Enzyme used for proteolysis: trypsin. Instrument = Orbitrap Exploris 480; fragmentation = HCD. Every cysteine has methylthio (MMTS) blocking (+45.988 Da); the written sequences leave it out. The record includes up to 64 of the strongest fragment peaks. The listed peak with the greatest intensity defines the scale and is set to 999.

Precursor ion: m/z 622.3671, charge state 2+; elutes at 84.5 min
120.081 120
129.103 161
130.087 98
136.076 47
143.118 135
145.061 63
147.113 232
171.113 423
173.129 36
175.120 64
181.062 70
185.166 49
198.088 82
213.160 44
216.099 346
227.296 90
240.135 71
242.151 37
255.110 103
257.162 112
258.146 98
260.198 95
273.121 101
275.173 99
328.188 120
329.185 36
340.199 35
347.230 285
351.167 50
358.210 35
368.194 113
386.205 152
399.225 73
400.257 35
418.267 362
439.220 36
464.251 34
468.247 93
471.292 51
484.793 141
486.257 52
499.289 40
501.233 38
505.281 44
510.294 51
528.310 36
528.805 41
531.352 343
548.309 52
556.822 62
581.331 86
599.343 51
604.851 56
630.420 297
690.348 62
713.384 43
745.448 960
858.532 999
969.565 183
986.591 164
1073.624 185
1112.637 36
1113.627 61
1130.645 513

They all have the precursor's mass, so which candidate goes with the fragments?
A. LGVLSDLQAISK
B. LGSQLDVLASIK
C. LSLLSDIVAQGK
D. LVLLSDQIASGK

B, i.e. LGSQLDVLASIK. The counts of b and y ions that match are 6 for A, 16 for B, 2 for C and 3 for D.

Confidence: 0.99
What each peak is:
m/z 129.103: y1-H2O
m/z 130.087: y1-NH3
m/z 143.118: a2
m/z 145.061: internal-GS
m/z 147.113: y1
m/z 171.113: b2
m/z 185.166: internal-VL-CO
m/z 198.088: internal-SQ-H2O
m/z 213.160: internal-VL
m/z 216.099: internal-SQ
m/z 240.135: b3-H2O
m/z 242.151: internal-QL
m/z 255.110: internal-GSQ-H2O
m/z 258.146: b3
m/z 260.198: y2
m/z 273.121: internal-GSQ
m/z 328.188: internal-LDV
m/z 329.185: internal-SQL
m/z 347.230: y3
m/z 358.210: a4
m/z 368.194: b4-H2O
m/z 386.205: b4
m/z 399.225: internal-DVLA
m/z 400.257: y4-H2O
m/z 418.267: y4
m/z 471.292: a5
m/z 484.793: y9-H2O 2+
m/z 499.289: b5
m/z 528.310: y10-H2O 2+
m/z 528.805: y10-NH3 2+
m/z 531.352: y5
m/z 556.822: y11-H2O 2+
m/z 630.420: y6
m/z 713.384: b7
m/z 745.448: y7
m/z 858.532: y8
m/z 969.565: y9-NH3
m/z 986.591: y9
m/z 1073.624: y10
m/z 1112.637: y11-H2O
m/z 1113.627: y11-NH3
m/z 1130.645: y11